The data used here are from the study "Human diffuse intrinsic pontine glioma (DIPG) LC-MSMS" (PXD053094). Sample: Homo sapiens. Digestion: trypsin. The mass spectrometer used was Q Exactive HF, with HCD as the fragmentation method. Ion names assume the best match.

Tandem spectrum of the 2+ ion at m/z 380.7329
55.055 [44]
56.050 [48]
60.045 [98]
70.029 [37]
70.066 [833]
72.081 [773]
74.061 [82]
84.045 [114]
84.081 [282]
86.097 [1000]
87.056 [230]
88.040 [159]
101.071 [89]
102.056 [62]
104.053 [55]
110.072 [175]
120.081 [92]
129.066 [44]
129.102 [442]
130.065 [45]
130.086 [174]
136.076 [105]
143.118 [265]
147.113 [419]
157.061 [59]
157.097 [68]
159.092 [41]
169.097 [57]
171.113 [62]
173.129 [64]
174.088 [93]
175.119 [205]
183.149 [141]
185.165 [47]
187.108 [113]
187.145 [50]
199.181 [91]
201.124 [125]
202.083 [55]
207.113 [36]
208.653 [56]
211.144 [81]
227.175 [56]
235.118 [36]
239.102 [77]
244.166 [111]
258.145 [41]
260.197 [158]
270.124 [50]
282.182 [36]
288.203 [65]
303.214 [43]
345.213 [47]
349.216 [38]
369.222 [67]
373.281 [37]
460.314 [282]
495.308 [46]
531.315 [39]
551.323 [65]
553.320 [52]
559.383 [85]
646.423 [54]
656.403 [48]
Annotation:
- 147.113: y1+ +K
- 260.197: y2+ +I
- 373.281: y3+ +I
- 460.314: y4+ +S
- 559.383: y5+ +V
- 202.083: b2+ +NS
- 129.102: y1-H2O+
- 130.086: y1-NH3+
- 87.056: a1+
- 174.088: a2+
- 60.045: S immonium
- 72.081: V immonium
- 84.081: K-NH3 immonium
- 86.097: L/I immonium
Possible sequences:
1. NSVSIIK [0.50]
2. NSVSLLK [0.50]